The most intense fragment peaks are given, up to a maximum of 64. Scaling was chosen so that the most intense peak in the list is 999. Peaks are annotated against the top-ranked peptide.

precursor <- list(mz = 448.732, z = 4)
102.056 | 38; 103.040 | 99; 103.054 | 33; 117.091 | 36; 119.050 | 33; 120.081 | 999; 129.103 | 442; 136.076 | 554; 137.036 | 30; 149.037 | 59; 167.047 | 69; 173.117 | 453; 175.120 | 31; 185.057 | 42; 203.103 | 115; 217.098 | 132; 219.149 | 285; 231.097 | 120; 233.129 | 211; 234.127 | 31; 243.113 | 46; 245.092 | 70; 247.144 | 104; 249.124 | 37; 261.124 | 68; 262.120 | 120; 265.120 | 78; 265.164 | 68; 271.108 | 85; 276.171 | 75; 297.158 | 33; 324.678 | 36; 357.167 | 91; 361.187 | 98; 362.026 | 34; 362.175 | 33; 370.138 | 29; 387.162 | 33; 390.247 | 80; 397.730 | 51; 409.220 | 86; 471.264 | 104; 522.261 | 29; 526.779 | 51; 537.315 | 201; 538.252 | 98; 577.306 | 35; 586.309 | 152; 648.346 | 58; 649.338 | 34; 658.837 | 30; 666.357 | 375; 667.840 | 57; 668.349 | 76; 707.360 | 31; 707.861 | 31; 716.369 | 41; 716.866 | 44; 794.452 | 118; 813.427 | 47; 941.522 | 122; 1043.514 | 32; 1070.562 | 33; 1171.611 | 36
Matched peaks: y3 +SRK 390.25, y4 +F 537.32, y5 +E 666.36, y6 +K 794.45, y6++ 397.73, y7 +F 941.52, y7++ 471.26, y8 +E 1070.56, y9 +T 1171.61, y9++ 586.31, y10++ +Y 667.84, y11++ +P 716.37, b2 +VF 247.14, b3 +N 361.19, y1-H2O 129.10, y5-H2O 648.35, y5-H2O++ 324.68, y8-H2O++ 526.78, y9-H2O++ 577.31, y10-H2O++ 658.84, y11-H2O++ 707.36, a2 219.15, internal TE-CO 203.10, internal TE 231.10, internal PY-CO 233.13, internal PY 261.12, internal FN 262.12, internal YT 265.12, internal FK 276.17, immonium E 102.06, immonium F 120.08, immonium Y 136.08, y11-H2O++ M+1 707.86, y11++ M+1 716.87
Proposed sequence: VFNPYTEFKEFSRK
ID confidence: confident, 99%
Modifications: none; Molecular formula: C85H122N20O23; Share of listed intensity explained: 71%; Protein match: EF-hand domain-containing protein D2 (EFHD2, Q96C19); Residues: 79-92; Species: Homo sapiens; Neutral mass: 1790.899 Da

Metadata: Species sampled: Homo sapiens. Conditions of this sample: material: peripheral blood mononuclear cells; treatment: untreated control; extract: cytoplasmic proteins; method: LC-MS/MS, Q Exactive. Enzyme: trypsin. Note that fragmentation was by HCD.